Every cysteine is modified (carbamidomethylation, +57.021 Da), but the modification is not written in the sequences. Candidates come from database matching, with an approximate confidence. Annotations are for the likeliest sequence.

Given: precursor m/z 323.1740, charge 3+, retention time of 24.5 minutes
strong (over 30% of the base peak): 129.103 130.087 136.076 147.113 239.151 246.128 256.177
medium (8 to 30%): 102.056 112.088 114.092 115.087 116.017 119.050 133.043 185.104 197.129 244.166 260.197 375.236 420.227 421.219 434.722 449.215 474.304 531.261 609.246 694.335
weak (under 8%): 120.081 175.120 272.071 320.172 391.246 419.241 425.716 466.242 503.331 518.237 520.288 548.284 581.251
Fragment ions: 136.076: imm(Y); 239.151: b2-NH3; 129.103: y1-H2O; 130.087: y1-NH3; 147.113: y1; 256.177: b2; 133.043: imm(C(cam)); 102.056: imm(E); 434.722: y6++; 449.215: int RYE; 609.246: int RYEC; 420.227: y3; 260.197: y2; 531.261: b4-NH3; 112.088: imm(R-NH3); 320.172: int RY; 419.241: b3; 391.246: a3; 548.284: b4; 425.716: y6-H2O++; 520.288: a4
Assignment: VRYECIK 99%
Formula: C42H70N12O12S
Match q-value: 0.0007

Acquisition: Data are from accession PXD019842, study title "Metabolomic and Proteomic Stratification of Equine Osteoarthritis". Taxon: Equus caballus. Experimental condition: material: synovial fluid; extract: ProteoMiner depleted. Proteolysis was carried out with trypsin. The experiment used Q Exactive as its mass spectrometer.